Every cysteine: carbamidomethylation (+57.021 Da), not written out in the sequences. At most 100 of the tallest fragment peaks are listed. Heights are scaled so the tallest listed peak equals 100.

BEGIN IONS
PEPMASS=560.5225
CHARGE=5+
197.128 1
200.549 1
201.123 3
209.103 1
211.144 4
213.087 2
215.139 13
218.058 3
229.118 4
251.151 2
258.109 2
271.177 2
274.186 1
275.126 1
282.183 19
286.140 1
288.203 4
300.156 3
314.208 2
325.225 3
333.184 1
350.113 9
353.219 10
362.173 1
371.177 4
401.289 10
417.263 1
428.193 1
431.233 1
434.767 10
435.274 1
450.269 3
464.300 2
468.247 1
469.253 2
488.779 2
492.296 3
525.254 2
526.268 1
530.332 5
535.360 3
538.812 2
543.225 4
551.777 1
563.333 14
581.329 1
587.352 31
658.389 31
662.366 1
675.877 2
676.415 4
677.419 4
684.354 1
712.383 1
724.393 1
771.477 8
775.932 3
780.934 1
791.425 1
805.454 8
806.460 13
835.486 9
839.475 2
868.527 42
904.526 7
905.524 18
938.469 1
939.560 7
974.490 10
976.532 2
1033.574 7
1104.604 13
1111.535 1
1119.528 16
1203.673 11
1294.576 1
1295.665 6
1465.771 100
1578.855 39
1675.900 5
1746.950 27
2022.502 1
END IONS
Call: VALAHPHLHGAVFDLPALAPLAGELIR
Probability: 0.99
Mods: none
Elemental formula: C131H208N36O32
Calculated monoisotopic mass: 2797.5755 Da
Matched intensity: 69%
Bonds covered: 18 of 26
Source protein: Demethylspheroidene O-methyltransferase (crtF1, A0ABY3YU44)
Protein positions: 192-218
Species: Streptomyces rimosus
Neutral mass: 2797.576 Da
Peak annotations:
y2	288.203
y3	401.289
y4	530.332
y5	587.352
y6	658.389
y7	771.477
y8	868.527
y8++	434.767
y9	939.560
b5	492.296
b9++	488.779
b10	1033.574
b11	1104.604
b12	1203.673
b13++	675.877
b14	1465.771
b15	1578.855
b16	1675.900
b17	1746.950
y2-NH3	271.177
b14-H2O++	724.393
b15-H2O++	780.934
a5	464.300
internal-DL-CO	201.123
internal-AH	209.103
internal-LP	211.144
internal-DL	229.118
internal-HL	251.151
internal-AGE	258.109
internal-LPA	282.183
internal-GEL	300.156
internal-PALA	353.219
internal-VFD	362.173
internal-PALAP	450.269
internal-PLAGE	468.247
internal-PLAGEL	581.329

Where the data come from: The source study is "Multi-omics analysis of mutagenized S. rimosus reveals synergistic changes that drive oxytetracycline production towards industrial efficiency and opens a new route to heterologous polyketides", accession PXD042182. Derived from Streptomyces rimosus subsp. rimosus. Experimental condition: material: cells. Cleavage enzyme: trypsin. These spectra were measured on Q Exactive HF. Fragment m/z values are singly charged equivalents where a charge could be assigned, and as recorded otherwise.